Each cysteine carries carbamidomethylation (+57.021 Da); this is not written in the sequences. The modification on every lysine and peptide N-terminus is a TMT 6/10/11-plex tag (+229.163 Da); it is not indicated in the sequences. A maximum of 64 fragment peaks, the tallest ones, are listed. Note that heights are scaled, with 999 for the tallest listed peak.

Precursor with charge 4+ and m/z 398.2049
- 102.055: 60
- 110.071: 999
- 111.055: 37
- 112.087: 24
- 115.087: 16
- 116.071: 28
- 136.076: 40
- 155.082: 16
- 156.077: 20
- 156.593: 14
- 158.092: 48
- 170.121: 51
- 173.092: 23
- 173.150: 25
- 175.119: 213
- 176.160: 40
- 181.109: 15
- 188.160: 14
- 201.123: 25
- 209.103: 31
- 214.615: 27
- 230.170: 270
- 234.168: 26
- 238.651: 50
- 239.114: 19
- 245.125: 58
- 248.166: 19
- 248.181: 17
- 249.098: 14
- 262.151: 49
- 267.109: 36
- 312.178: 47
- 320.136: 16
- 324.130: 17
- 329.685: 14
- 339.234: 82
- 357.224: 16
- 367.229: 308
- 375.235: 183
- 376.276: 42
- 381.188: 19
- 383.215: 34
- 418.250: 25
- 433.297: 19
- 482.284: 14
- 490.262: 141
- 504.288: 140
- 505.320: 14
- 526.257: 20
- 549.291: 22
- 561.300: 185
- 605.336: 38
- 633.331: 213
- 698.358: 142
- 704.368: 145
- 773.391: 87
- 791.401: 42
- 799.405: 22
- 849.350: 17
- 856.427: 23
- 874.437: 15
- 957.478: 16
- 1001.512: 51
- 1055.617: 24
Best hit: HHEASTHADISR [99%]
Modified residues: only the fixed ones; Monoisotopic mass: 1588.7909 Da; Mass error: -0.3 ppm; Explained intensity: 81%; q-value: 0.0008; Order not shown by the fragments: none
Matched peaks: imm H 110.07, b1 367.23, cleaved tag 230.17, b3 633.33, y1 175.12, y5 561.30, y3 375.24, b4 704.37, y6 698.36, y4 490.26, b2 504.29, b5-H2O 773.39, a1 339.23, imm E 102.06, y2-NH3 245.13, y2 262.15, y1-NH3 158.09, b5 791.40, a3 605.34, internal HE 267.11, internal HA 209.10, internal IS 201.12, imm R-NH3 112.09, y7 799.41, internal TH 239.11, internal HAD 324.13, y3-H2O 357.22, y9 957.48, b6-H2O 874.44, internal HA-CO 181.11, internal HE-H2O 249.10

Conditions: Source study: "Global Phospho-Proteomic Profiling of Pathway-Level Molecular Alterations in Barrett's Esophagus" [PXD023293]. Material from Homo sapiens was analysed. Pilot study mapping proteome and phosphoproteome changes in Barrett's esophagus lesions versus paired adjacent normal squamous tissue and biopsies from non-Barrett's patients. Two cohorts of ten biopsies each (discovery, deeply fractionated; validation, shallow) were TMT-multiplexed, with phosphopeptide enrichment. Sample conditions: material: esophageal biopsy; multiplexed: Barrett's esophagus, paired adjacent normal and non-Barrett's control biopsies. The proteins underwent trypsin digestion. Acquired on Q Exactive HF-X. Fragments with a clear isotope pattern were recalculated as singly charged ions.